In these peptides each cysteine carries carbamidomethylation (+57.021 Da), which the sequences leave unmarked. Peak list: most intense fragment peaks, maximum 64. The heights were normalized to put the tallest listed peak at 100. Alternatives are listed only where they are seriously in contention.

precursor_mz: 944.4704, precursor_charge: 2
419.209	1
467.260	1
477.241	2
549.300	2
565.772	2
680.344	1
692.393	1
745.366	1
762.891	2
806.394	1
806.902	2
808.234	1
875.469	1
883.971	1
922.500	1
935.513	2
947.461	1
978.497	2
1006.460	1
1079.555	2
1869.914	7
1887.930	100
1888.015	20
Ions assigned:
y4 477.24
b5 549.30
b6 680.34
y14^2 762.89
y15^2 806.39
b15^2 806.90
y9 978.50
y10 1079.56
precursor 1887.93
Sequence: IYSGKMETGMSLLNSTR
Probability: 0.90
Error: +1.7 ppm; Matched intensity: 73%; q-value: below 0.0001; Protein: Elongation factor G (fusA, B8H414); Protein positions: 330-346; Protein's organism: Caulobacter vibrioides; Precursor neutral mass: 1886.926 Da

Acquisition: Organism(s): Caulobacter vibrioides NA1000. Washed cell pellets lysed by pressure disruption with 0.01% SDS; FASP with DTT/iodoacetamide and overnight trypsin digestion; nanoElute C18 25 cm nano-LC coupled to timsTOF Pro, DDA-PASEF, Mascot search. Recorded for this sample: strain: NA1000; material: whole cells. The digestion used trypsin. MS used: timsTOF Pro.